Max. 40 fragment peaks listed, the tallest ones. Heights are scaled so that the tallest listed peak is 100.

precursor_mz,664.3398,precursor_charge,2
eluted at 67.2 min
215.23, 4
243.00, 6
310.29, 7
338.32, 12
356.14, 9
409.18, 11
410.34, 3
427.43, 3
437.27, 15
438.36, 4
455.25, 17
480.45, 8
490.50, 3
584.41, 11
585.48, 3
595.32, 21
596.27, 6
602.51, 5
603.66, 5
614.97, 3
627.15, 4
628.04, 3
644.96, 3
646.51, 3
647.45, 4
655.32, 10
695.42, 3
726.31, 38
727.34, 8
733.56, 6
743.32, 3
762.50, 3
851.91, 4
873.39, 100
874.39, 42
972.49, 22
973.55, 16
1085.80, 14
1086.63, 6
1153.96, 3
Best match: ELLVFMDSAFR
Certainty: 99%
Modifications: none
Formula: C61H94N14O17S
Calculated monoisotopic mass: 1326.6642 Da
Cleavages seen: 6 of 10
Protein match: Zinc finger BED domain-containing protein 5 (ZBED5, Q49AG3)
Residues: 450-460
Taxon: Homo sapiens
Precursor neutral mass: 1326.665 Da
Assigned peaks: 480.45 = y(4), 595.32 = y(5), 726.31 = y(6), 873.39 = y(7), 972.49 = y(8), 1085.80 = y(9), 243.00 = b(2), 356.14 = b(3), 455.25 = b(4), 602.51 = b(5), 733.56 = b(6), 338.32 = b(3)-H2O, 584.41 = b(5)-H2O, 215.23 = a(2), 427.43 = a(4), 437.27 = b(4)-H2O or y(7)²⁺, 655.32 = p-H2O²⁺, 585.48 = b(5)-H2O+i, 596.27 = y(5)+i, 727.34 = y(6)+i, 874.39 = y(7)+i, 973.55 = y(8)+i, 1086.63 = y(9)+i

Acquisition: The sample comes from Homo sapiens. Protease: trypsin. These are CID spectra acquired on LTQ Orbitrap Velos. Expect fragment mass errors of up to 0.5 m/z.